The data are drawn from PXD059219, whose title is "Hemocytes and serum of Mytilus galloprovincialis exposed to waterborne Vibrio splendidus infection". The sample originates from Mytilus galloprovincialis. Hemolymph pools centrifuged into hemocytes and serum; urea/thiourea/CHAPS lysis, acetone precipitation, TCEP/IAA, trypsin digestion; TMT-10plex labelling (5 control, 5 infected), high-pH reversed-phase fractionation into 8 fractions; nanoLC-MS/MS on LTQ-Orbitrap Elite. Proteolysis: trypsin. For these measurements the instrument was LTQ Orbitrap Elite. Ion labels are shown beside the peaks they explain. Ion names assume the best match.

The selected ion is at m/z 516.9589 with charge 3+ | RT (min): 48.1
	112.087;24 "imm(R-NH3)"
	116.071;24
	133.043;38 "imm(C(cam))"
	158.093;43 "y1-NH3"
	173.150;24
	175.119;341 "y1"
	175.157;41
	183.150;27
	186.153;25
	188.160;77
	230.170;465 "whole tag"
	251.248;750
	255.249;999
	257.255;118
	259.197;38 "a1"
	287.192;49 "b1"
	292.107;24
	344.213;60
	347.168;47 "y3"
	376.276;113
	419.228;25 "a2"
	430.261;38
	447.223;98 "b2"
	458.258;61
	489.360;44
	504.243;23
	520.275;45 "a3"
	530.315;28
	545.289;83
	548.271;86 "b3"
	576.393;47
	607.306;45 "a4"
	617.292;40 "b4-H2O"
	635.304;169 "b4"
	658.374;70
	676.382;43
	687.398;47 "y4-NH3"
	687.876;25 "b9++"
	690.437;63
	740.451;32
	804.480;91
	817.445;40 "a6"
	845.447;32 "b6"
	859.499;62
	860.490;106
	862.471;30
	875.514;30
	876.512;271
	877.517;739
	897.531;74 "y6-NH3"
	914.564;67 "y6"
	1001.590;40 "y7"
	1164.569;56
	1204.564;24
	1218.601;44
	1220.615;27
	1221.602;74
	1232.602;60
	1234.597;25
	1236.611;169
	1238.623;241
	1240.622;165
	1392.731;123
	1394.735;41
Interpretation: (+229.16)-GC(+57.02)TSPIK(+229.16)GDR
Chance of being right: 0.99
Modified residues: a TMT 6/10/11-plex tag on the N-terminus, carbamidomethylation on C2 and a TMT 6/10/11-plex tag on K7; Theoretical neutral mass: 1547.8496 Da; Mass error: +3.4 ppm; Matched intensity: 27%; Cleavages seen: 7 of 9; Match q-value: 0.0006; Order taken from the database: P5-I6, G8-D9